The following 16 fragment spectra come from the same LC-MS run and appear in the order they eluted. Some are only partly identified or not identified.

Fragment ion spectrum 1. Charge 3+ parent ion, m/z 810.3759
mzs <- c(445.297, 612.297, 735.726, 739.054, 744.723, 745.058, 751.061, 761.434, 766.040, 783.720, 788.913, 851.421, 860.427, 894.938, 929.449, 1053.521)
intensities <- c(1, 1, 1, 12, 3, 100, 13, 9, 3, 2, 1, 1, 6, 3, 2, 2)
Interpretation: [TMT6plex]-NK[TMT6plex]EENC[Carbamidomethyl]QSRDS[Phospho]S[Phospho]K[TMT6plex]
Confidence: 50%
Other possibilities: [TMT6plex]-NK[TMT6plex]EENC[Carbamidomethyl]QS[Phospho]RDSS[Phospho]K[TMT6plex], probability 5%
Assigned peaks (best match): 445.30 = y2-H3PO4+, 612.30 = y3-H3PO4+, 851.42 = b10-H2O++, 860.43 = b10++, 894.94 = b11-H3PO4++

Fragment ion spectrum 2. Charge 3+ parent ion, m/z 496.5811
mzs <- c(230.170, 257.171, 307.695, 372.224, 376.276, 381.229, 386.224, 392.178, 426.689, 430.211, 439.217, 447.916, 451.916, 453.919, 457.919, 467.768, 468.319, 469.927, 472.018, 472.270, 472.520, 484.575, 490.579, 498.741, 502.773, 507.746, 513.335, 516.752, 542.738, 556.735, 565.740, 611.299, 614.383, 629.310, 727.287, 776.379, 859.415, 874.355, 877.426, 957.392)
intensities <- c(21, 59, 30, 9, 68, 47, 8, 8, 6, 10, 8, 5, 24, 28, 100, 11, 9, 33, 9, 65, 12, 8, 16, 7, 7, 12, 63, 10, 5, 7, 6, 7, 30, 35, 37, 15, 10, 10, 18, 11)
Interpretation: [TMT6plex]-S[Phospho]SNEFTHK[TMT6plex]
Confidence: 60%
Other possibilities: [TMT6plex]-SS[Phospho]NEFTHK[TMT6plex], probability 40%
Assigned peaks (best match): 230.17 = intact tag, 257.17 = y2++, 307.70 = y3++, 372.22 = y4-H2O++, 376.28 = y1+, 381.23 = y4++, 386.22 = b2-H3PO4+, 490.58 = p-H2O+++, 502.77 = y6++, 507.75 = b7-H3PO4++, 513.34 = y2+, 556.74 = b7++, 614.38 = y3+, 629.31 = b4-H3PO4+, 727.29 = b4+, 776.38 = b5-H3PO4+, 874.36 = b5+, 877.43 = b6-H3PO4+, 957.39 = b6-H2O+

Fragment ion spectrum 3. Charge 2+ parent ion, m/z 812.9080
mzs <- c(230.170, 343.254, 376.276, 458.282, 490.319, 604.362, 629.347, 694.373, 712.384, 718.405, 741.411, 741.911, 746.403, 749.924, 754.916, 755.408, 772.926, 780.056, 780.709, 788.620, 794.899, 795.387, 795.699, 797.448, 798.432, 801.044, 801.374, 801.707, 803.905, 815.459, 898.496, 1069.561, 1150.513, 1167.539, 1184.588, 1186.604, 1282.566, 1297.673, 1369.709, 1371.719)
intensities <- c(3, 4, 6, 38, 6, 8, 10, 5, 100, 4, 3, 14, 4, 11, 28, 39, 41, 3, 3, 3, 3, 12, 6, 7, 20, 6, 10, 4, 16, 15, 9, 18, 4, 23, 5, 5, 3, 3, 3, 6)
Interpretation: [TMT6plex]-IDGNT[Phospho]PNNNK[TMT6plex]
Confidence: 99%
Other possibilities: nothing close
Calculated monoisotopic mass: 1623.8023 Da
Explained intensity: 57%
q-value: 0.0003
Order not fixed by the main ion series: G3-N4
Assigned peaks: 230.17 = intact tag, 343.25 = b1+, 376.28 = y1+, 458.28 = b2+, 490.32 = y2+, 604.36 = y3+, 629.35 = b4+, 712.38 = b5-H3PO4+, 718.41 = y4+, 798.43 = y5-NH3+, 803.91 = p-H2O++, 815.46 = y5+, 898.50 = y6-H3PO4+, 1069.56 = y8-H3PO4+, 1150.51 = y8-NH3+, 1167.54 = y8+, 1184.59 = y9-H3PO4+, 1282.57 = y9+

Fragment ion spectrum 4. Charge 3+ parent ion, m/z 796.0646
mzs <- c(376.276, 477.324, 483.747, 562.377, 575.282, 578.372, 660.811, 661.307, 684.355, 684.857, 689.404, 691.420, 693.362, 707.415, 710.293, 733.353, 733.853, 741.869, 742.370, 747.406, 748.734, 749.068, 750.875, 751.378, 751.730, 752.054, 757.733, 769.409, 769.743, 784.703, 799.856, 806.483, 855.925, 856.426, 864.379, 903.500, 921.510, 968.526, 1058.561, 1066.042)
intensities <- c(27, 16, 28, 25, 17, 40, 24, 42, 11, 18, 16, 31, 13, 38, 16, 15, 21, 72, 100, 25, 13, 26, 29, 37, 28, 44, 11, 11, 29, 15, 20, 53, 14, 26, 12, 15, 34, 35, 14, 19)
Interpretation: [TMT6plex]-YRS[Phospho]ELNQQHDVETTK[TMT6plex]
Confidence: 99%
Other possibilities: nothing close
Calculated monoisotopic mass: 2385.1731 Da
Explained intensity: 48%
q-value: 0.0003
Order not fixed by the main ion series: Y1-Q8
Assigned peaks: 376.28 = y1+, 477.32 = y2+, 578.37 = y3+, 684.36 = b9-H3PO4++, 684.86 = b9-H3PO4++ iso1, 689.40 = y4-H2O+, 707.42 = y4+, 741.87 = b10-H3PO4++, 742.37 = b10-H3PO4++ iso1, 747.41 = b4-H3PO4+, 806.48 = y5+, 855.93 = b12-H3PO4++, 856.43 = b12-H3PO4++ iso1, 903.50 = y6-H2O+, 921.51 = y6+, 1058.56 = y7+

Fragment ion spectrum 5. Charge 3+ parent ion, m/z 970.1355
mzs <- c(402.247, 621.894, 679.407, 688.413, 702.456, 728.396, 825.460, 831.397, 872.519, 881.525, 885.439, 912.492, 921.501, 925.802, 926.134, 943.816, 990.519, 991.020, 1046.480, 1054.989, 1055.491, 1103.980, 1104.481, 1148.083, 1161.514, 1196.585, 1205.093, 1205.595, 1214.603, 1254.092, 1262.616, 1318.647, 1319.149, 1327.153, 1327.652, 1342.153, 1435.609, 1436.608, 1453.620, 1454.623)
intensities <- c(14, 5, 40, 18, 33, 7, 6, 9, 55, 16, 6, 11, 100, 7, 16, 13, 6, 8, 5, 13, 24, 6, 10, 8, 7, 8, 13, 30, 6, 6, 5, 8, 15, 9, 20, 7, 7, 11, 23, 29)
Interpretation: [TMT6plex]-K[TMT6plex]DNK[TMT6plex]S[Phospho]DYENSEANEDNIR
Confidence: 90%
Other possibilities: nothing close
Calculated monoisotopic mass: 2907.3856 Da
Explained intensity: 51%
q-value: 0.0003
Order not fixed by the main ion series: K1-D2, N3-D6, Y7-E8, N9-E11, A12-D15, N16-R18
Assigned peaks: 402.25 = y3+, 621.89 = b5-H3PO4++, 679.41 = b6-H3PO4++, 702.46 = b2+, 728.40 = b6++, 825.46 = b8-H3PO4++, 831.40 = y7+, 990.52 = b11-H3PO4++, 991.02 = b11-H3PO4++ iso1, 1054.99 = y16-H3PO4++, 1055.49 = y16-H3PO4++ iso1, 1103.98 = y16++, 1104.48 = y16++ iso1, 1161.51 = y10+, 1205.09 = b15-H3PO4++, 1205.60 = b15-H3PO4++ iso1, 1254.09 = b15++, 1318.65 = b17-H3PO4++, 1319.15 = b17-H3PO4++ iso1, 1435.61 = y12-H2O+, 1436.61 = y12-NH3+, 1453.62 = y12+, 1454.62 = y12+ iso1

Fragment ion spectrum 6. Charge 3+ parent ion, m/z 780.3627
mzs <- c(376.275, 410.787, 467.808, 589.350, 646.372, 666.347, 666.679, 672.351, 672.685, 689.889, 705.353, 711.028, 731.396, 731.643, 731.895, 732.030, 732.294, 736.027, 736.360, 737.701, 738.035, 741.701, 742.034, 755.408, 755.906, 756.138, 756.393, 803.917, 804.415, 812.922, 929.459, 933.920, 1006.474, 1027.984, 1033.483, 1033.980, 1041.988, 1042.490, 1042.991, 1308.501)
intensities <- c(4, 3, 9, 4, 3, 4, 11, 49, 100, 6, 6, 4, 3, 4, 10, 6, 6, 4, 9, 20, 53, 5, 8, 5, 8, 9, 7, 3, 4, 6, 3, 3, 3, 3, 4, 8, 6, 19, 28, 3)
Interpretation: [Acetyl]-S[Phospho]DFSRDMSNNENSK[TMT6plex]K[TMT6plex]
Confidence: 50%
Other possibilities: [Acetyl]-SDFS[Phospho]RDMSNNENSK[TMT6plex]K[TMT6plex], probability 40%
Assigned peaks (best match): 376.28 = y1+, 410.79 = y3++, 467.81 = y4++, 589.35 = y6++, 646.37 = y7++, 672.35 = y13+++, 672.69 = y13+++ iso1, 689.89 = y8++, 732.29 = b6-H3PO4+, 755.41 = y9++, 755.91 = y9++ iso1, 803.92 = y10-H2O++, 804.42 = y10-NH3++, 812.92 = y10++

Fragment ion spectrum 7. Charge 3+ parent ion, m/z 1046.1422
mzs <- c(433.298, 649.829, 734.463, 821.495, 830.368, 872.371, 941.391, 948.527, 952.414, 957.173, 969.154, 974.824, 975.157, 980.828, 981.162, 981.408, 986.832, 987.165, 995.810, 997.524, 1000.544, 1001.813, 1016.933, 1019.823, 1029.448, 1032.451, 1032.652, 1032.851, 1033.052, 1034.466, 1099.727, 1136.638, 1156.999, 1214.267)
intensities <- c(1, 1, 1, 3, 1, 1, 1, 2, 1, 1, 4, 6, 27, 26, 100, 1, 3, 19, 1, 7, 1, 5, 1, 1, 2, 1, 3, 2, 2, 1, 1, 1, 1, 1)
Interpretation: [Acetyl]-MQGNRENS[Phospho]K[TMT6plex]GS[Phospho]HNEESVSSTLGK[TMT6plex]
Confidence: 85%
Other possibilities: nothing close
Calculated monoisotopic mass: 3135.4099 Da
Explained intensity: 6%
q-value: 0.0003
Order not fixed by the main ion series: M1-N7, S8-E14, E15-V17, S19-L21, G22-K23
Assigned peaks: 433.30 = y2+, 649.83 = b9-H3PO4++, 734.46 = y5+, 821.50 = y6+, 830.37 = b12-H3PO4++, 872.37 = b7+, 941.39 = b8-H3PO4+, 1000.54 = y15-H3PO4++, 1136.64 = y9+

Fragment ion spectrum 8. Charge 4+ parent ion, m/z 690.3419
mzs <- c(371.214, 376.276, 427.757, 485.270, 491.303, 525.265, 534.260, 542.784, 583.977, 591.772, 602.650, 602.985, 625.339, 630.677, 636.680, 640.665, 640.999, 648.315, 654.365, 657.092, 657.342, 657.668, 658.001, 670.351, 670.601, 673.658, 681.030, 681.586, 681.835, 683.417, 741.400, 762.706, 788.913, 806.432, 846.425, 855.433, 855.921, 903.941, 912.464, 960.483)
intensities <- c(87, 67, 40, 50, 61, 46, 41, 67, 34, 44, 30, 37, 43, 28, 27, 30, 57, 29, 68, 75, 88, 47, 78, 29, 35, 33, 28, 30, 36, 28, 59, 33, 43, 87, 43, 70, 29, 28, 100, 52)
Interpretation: [TMT6plex]-GRTNT[Phospho]LDDIIVSDHGNSYDK[TMT6plex]
Confidence: 75%
Other possibilities: [TMT6plex]-GRT[Phospho]NTLDDIIVSDHGNSYDK[TMT6plex], probability 20%
Assigned peaks (best match): 371.21 = b5-H3PO4++, 376.28 = y1+, 427.76 = b6-H3PO4++, 485.27 = b7-H3PO4++, 491.30 = y2+, 525.27 = y7++, 534.26 = b7++, 542.78 = b8-H3PO4++, 591.77 = b8++, 648.32 = b9++, 654.37 = y3+, 741.40 = y4+, 788.91 = y12++, 806.43 = b13-H3PO4++, 846.43 = y13++, 903.94 = y14++, 912.46 = y6+, 960.48 = y15++

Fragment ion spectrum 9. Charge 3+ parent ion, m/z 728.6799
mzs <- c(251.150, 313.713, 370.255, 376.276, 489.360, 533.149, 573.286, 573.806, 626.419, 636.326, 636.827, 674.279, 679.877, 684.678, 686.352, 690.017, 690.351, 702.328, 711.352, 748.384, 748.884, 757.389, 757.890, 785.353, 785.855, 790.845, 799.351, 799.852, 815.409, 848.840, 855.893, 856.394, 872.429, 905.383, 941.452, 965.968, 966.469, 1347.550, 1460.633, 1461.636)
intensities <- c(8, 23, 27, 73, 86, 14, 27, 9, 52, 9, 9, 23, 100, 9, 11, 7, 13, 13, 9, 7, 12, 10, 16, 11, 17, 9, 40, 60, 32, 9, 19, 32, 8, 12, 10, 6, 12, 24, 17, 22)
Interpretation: [TMT6plex]-NNDEIGS[Phospho]C[Carbamidomethyl]MDIHIK[TMT6plex]
Confidence: 99%
Other possibilities: nothing close
Calculated monoisotopic mass: 2183.0158 Da
Explained intensity: 68%
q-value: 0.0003
Order not fixed by the main ion series: N1-D3, S7-D10
Assigned peaks: 251.15 = int. IH, 313.71 = y3++, 370.26 = y4++, 376.28 = y1+, 489.36 = y2+, 573.29 = b3+, 626.42 = y3+, 636.33 = y9-H3PO4++, 636.83 = y9-H3PO4++ iso1, 702.33 = b4+, 757.39 = y11-H3PO4++, 757.89 = y11-H3PO4++ iso1, 799.35 = b12-H3PO4++, 799.85 = b12-H3PO4++ iso1, 815.41 = b5+, 855.89 = b13-H3PO4++, 856.39 = b13-H3PO4++ iso1, 872.43 = b6+, 941.45 = b7-H3PO4+, 1347.55 = b10-H3PO4+, 1460.63 = b11-H3PO4+, 1461.64 = b11-H3PO4+ iso1

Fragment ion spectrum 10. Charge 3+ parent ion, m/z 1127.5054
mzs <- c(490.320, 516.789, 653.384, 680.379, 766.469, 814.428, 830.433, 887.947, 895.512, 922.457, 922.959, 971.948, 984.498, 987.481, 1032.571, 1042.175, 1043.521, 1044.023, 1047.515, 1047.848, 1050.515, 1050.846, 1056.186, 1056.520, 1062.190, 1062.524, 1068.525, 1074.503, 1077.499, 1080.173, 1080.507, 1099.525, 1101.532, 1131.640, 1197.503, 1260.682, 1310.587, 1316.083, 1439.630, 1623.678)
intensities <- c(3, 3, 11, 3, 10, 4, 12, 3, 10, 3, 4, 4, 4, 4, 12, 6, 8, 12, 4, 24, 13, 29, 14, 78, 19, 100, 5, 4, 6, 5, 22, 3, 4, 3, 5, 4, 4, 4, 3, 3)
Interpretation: [TMT6plex]-INENNTS[Phospho]DIES[Phospho]DNGEVEVHEIYNK[TMT6plex]
Confidence: 70%
Other possibilities: [TMT6plex]-INENNT[Phospho]SDIES[Phospho]DNGEVEVHEIYNK[TMT6plex], probability 25%
Assigned peaks (best match): 490.32 = y2+, 516.79 = y6++, 653.38 = y3+, 680.38 = y9++, 766.47 = y4+, 814.43 = b5+, 830.43 = y12++, 887.95 = y13++, 895.51 = y5+, 922.46 = y14-H3PO4++, 922.96 = y14-H3PO4++ iso1, 984.50 = b7-H3PO4+, 1032.57 = y6+, 1043.52 = y16-H3PO4++, 1044.02 = y16-H3PO4++ iso1, 1099.53 = b8-H3PO4+, 1131.64 = y7+, 1197.50 = b8+, 1260.68 = y8+, 1310.59 = b9+, 1439.63 = b10+, 1623.68 = b12-H3PO4+

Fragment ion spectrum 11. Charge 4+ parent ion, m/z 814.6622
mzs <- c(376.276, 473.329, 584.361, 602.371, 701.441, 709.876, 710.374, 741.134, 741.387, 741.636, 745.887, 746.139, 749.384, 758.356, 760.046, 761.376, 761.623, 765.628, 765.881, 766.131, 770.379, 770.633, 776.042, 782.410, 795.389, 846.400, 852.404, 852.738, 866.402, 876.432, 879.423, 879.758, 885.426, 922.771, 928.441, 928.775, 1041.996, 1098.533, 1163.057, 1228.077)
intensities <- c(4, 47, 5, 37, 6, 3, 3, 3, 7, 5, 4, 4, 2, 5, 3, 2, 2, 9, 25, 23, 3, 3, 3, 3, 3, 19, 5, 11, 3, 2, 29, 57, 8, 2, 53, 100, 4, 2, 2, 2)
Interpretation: [TMT6plex]-K[TMT6plex]HS[Phospho]VLVEDNDDYEIEETVEPK[TMT6plex]
Confidence: 55%
Other possibilities: [TMT6plex]-K[TMT6plex]HSVLVEDNDDY[Phospho]EIEETVEPK[TMT6plex], probability 25%; [TMT6plex]-K[TMT6plex]HSVLVEDNDDYEIEET[Phospho]VEPK[TMT6plex], probability 5%
Assigned peaks (best match): 376.28 = y1+, 473.33 = y2+, 584.36 = y3-H2O+, 602.37 = y3+, 701.44 = y4+, 852.40 = b17+++, 852.74 = b17+++ iso1, 885.43 = b18+++, 928.44 = b19+++, 928.78 = b19+++ iso1, 1042.00 = b13++, 1098.53 = b14++, 1163.06 = b15++

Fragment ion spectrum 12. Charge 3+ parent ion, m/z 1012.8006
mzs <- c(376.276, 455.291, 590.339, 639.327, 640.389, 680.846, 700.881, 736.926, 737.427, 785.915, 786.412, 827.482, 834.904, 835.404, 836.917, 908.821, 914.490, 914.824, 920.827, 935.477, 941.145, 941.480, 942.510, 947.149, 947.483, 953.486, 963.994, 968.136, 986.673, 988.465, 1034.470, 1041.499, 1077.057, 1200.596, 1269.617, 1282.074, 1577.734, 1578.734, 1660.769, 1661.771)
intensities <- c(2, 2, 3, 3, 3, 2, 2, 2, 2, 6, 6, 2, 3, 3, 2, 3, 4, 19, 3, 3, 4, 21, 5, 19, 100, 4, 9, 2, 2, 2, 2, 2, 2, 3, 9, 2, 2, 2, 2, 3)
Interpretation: [TMT6plex]-SAC[Carbamidomethyl]DLEEPK[TMT6plex]S[Phospho]DFFDSS[Phospho]NIK[TMT6plex]
Confidence: 30%
Other possibilities: [TMT6plex]-SAC[Carbamidomethyl]DLEEPK[TMT6plex]S[Phospho]DFFDS[Phospho]SNIK[TMT6plex], probability 30%
Assigned peaks (best match): 376.28 = y1+, 836.92 = b11-H3PO4++, 1034.47 = b7+, 1041.50 = b14-H3PO4++, 1282.07 = b18-H3PO4++

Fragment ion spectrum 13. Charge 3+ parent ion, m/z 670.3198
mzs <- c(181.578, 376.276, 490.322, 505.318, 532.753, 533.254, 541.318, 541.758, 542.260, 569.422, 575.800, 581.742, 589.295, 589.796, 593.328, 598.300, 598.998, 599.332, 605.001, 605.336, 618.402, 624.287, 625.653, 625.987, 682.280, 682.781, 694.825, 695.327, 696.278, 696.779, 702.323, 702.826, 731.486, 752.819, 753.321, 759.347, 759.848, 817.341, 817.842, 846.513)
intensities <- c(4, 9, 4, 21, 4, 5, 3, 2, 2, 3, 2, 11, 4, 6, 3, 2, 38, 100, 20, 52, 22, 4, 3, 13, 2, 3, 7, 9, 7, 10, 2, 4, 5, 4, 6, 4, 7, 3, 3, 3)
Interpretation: [TMT6plex]-LFSS[Phospho]S[Phospho]HDDILEK[TMT6plex]
Confidence: 40%
Other possibilities: [TMT6plex]-LFS[Phospho]S[Phospho]SHDDILEK[TMT6plex], probability 35%; [TMT6plex]-LFS[Phospho]SS[Phospho]HDDILEK[TMT6plex], probability 25%
Assigned peaks (best match): 376.28 = y1+, 490.32 = b2+, 505.32 = y2+, 618.40 = y3+, 696.28 = b9++, 696.78 = b9++ iso1, 731.49 = y4+, 752.82 = b10++, 753.32 = b10++ iso1, 817.34 = b11++, 817.84 = b11++ iso1, 846.51 = y5+

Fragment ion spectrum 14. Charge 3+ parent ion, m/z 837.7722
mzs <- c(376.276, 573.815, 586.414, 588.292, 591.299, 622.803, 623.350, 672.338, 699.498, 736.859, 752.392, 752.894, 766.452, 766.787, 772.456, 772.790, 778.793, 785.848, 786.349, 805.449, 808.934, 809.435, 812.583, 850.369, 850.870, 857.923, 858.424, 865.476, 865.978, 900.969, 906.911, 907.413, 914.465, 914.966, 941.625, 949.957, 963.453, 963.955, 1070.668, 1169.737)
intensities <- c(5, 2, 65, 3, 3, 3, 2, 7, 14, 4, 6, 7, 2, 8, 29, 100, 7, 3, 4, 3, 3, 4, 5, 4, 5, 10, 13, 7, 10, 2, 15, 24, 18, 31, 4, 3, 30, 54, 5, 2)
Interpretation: [TMT6plex]-EYS[Phospho]EK[TMT6plex]S[Phospho]VEEIIPIK[TMT6plex]
Confidence: 98%
Other possibilities: nothing close
Calculated monoisotopic mass: 2510.2931 Da
Explained intensity: 63%
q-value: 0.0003
Order not fixed by the main ion series: E1-K5, P12-I13
Assigned peaks: 376.28 = y1+, 586.41 = y3+, 588.29 = b5++, 591.30 = b3-H3PO4+, 622.80 = b6-H3PO4++, 672.34 = b7-H3PO4++, 699.50 = y4+, 736.86 = b8-H3PO4++, 785.85 = b8++, 786.35 = b8++ iso1, 812.58 = y5+, 850.37 = b9++, 850.87 = b9++ iso1, 857.92 = b10-H3PO4++, 858.42 = b10-H3PO4++ iso1, 906.91 = b10++, 907.41 = b10++ iso1, 914.47 = b11-H3PO4++, 914.97 = b11-H3PO4++ iso1, 941.63 = y6+, 963.45 = b11++, 963.96 = b11++ iso1, 1070.67 = y7+, 1169.74 = y8+

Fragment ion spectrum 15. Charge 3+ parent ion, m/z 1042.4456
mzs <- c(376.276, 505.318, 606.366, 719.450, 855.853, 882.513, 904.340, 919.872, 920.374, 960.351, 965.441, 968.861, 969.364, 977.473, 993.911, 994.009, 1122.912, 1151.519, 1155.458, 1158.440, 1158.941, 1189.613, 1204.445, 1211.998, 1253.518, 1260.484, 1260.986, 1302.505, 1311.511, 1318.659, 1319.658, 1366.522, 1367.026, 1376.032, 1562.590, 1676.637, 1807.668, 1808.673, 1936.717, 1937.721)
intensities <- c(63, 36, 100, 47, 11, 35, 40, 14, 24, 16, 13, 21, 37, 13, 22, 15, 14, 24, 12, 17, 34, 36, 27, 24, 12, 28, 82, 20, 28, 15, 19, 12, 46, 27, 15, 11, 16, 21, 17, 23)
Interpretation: [TMT6plex]-VYDENDWS[Phospho]DENMEFC[Carbamidomethyl]YITEK[TMT6plex]
Confidence: 98%
Other possibilities: nothing close
Calculated monoisotopic mass: 3124.3125 Da
Explained intensity: 45%
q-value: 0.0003
Order not fixed by the main ion series: V1-D6, S8-E10, F14-C15
Assigned peaks: 376.28 = y1+, 505.32 = y2+, 606.37 = y3+, 719.45 = y4+, 882.51 = y5+, 965.44 = b6+, 1151.52 = b7+, 1189.61 = y7+, 1318.66 = y8+, 1319.66 = y8+ iso1, 1562.59 = b10+, 1676.64 = b11+, 1807.67 = b12+, 1808.67 = b12+ iso1, 1936.72 = b13+, 1937.72 = b13+ iso1

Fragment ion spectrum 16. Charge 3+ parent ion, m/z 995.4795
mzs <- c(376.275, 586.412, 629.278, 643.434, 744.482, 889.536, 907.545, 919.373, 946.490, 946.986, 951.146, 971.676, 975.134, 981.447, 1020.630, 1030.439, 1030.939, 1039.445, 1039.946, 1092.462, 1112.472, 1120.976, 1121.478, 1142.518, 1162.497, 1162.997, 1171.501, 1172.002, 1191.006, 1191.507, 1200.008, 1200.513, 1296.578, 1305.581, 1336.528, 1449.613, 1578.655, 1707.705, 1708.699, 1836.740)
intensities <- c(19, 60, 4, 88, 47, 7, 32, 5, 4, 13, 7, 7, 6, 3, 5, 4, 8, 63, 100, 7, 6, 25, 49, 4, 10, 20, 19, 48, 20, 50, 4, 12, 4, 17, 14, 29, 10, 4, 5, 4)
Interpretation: [TMT6plex]-ISNS[Phospho]S[Phospho]TIDEIEEEQLYTGPLK[TMT6plex]
Confidence: 30%
Other possibilities: [TMT6plex]-IS[Phospho]NSS[Phospho]TIDEIEEEQLYTGPLK[TMT6plex], probability 30%; [TMT6plex]-IS[Phospho]NS[Phospho]STIDEIEEEQLYTGPLK[TMT6plex], probability 15%; [TMT6plex]-ISNSS[Phospho]T[Phospho]IDEIEEEQLYTGPLK[TMT6plex], probability 10%
Assigned peaks (best match): 376.28 = y1+, 586.41 = y3+, 643.43 = y4+, 744.48 = y5+, 889.54 = y6-H2O+, 907.55 = y6+, 946.99 = y14++, 1020.63 = y7+, 1092.46 = b7+, 1336.53 = b9+, 1449.61 = b10+, 1578.66 = b11+, 1707.71 = b12+, 1708.70 = b12+ iso1, 1836.74 = b13+

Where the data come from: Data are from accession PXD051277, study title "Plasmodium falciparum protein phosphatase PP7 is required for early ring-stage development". Sample: Plasmodium falciparum 3D7. Saponin-lysed schizont pellets, urea lysis, LysC/trypsin digestion, TMT10plex labelling and pooling, SMOAC (TiO2 then Fe-NTA) phosphopeptide enrichment, basic reversed-phase fractionation; Orbitrap Eclipse with HCD MS2 or SPS-MS3 acquisition. Recorded for this sample: strain: 3D7 DiCre PP7-HA:loxP; material: schizonts (saponin-lysed parasite pellet); medium: RPMI 1640 with Albumax II in human erythrocytes; extract: SMOAC phosphopeptide enrichment, basic reversed-phase fractionation; tmt channels: vehicle (DMSO) vs rapamycin-induced PP7 disruption, 5 each; fraction: fraction 4. The proteins were cleaved with trypsin. Fragmentation by CID; spectra measured on Orbitrap Eclipse.